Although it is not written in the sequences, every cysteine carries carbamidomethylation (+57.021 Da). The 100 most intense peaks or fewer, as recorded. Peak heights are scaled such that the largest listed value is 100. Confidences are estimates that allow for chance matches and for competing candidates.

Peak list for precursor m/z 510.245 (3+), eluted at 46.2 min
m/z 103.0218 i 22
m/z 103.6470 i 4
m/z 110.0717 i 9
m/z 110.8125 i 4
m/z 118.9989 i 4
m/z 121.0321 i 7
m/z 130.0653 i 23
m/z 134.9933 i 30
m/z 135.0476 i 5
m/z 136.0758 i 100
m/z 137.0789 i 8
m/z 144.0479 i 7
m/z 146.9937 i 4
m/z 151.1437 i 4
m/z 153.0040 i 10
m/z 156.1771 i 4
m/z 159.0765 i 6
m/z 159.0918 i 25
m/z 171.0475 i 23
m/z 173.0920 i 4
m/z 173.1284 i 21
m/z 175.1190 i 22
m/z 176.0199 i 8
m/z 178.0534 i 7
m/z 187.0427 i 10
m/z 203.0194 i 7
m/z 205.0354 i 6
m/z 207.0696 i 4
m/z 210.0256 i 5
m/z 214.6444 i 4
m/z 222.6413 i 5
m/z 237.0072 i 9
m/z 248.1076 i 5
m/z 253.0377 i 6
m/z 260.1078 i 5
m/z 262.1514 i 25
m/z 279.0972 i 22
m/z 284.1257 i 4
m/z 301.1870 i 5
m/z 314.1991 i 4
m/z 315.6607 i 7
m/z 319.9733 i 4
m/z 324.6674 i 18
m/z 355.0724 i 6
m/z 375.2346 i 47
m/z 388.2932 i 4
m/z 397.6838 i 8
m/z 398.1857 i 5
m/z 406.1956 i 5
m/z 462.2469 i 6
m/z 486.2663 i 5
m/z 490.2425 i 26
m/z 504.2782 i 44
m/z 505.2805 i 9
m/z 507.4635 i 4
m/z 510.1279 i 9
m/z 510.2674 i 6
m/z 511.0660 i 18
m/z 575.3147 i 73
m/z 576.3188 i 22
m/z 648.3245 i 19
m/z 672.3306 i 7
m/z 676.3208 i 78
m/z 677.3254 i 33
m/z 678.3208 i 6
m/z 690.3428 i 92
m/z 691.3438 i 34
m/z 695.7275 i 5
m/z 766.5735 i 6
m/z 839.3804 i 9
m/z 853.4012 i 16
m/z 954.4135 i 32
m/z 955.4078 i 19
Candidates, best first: {"ERGFWYDAEISR": "very high, 99%"}
Modifications: none | Calculated mass: 1527.7106 Da | Explained intensity: 64% | Cleavages seen: 8 of 11 | Source protein: E3 ubiquitin-protein ligase UHRF1 (UHRF1, Q96T88) | Organism: Homo sapiens
Explained peaks:
ion	m/z
imm. Y	136.0758
imm. Y 13C	137.0789
imm. W	159.0918
y1	175.1190
y2	262.1514
internal YD	279.0972
y3	375.2346
a4	462.2469
y4-H2O	486.2663
b4	490.2425
y4	504.2782
y4 13C	505.2805
y5	575.3147
y5 13C	576.3188
a5	648.3245
y6-H2O	672.3306
b5	676.3208
b5 13C	677.3254
y6	690.3428
y6 13C	691.3438
b6	839.3804
y7	853.4012
b7	954.4135

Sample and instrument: Sample from Homo sapiens. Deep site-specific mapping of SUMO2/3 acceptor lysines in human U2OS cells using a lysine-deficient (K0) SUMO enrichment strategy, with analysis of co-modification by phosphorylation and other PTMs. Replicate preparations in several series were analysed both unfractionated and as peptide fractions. Proteins were proteolysed with trypsin. Precursor fragmentation: HCD.